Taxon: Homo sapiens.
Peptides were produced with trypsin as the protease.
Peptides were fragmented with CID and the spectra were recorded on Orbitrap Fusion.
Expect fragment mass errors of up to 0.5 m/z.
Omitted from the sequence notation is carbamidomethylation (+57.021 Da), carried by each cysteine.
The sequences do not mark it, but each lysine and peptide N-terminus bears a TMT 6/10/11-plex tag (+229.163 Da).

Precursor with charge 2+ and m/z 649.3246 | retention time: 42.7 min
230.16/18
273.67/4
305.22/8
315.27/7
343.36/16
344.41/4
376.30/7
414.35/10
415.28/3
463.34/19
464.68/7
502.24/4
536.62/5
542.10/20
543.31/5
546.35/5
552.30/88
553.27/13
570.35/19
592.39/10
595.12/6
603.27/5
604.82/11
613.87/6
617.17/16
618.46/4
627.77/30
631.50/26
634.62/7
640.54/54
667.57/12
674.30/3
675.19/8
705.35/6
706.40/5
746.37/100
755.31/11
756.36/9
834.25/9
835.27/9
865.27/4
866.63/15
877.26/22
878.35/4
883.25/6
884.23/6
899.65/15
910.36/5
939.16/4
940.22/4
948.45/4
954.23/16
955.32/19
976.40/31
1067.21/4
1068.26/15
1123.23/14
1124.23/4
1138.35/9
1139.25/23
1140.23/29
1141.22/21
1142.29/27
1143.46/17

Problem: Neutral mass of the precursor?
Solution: 1296.635 Da; that is (m/z − 1.00728) times 2.

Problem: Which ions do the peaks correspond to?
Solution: 552.30 y4; 910.36 y7; 502.24 b3; 631.50 b4; 746.37 b5; 877.26 b6; 976.40 b7; 305.22 y2-NH3; 603.27 a4; 948.45 a7; 640.54 precursor-H2O^2; 553.27 y4+i; 878.35 b6+i

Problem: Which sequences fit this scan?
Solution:
* GTNEDMVFR, 0.99